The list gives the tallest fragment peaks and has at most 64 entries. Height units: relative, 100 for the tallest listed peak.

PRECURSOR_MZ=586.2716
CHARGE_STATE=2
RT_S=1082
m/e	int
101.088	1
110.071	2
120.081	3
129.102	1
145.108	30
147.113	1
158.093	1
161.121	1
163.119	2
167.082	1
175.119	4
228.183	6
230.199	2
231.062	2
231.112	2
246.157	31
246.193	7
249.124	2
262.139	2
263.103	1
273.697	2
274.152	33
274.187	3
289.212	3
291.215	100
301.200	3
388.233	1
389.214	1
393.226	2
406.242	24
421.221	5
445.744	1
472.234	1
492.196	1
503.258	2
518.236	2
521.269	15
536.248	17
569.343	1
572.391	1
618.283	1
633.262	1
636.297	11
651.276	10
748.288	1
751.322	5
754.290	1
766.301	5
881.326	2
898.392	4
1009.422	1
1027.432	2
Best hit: (+144.10)-FDEDDDK(+144.10)
Confidence: 55%
Could also be: (+144.10)-FEDDDDK(+144.10), 40%
Annotated peaks under the best match: 120.08 [immonium F], 145.11 [tag ion], 231.06 [int DD], 274.19 [y1-NH3], 291.22 [y1], 388.23 [y2-H2O], 389.21 [y2-NH3], 406.24 [y2], 503.26 [y3-H2O], 518.24 [b3-H2O], 521.27 [y3], 536.25 [b3], 618.28 [y4-H2O], 633.26 [b4-H2O], 636.30 [y4], 651.28 [b4], 748.29 [b5-H2O], 766.30 [b5], 881.33 [b6]

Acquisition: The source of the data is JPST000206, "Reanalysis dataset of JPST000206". In terms of species, the sample is from Homo sapiens. Conditions of this sample: strain: HCT116; material: cells; extract: IMAC phosphopeptide enrichment; itraq mix: metastatic clone (116, 117) and non-metastatic parent clone (114, 115). Digestion enzyme: trypsin. Acquired on LTQ Orbitrap Velos.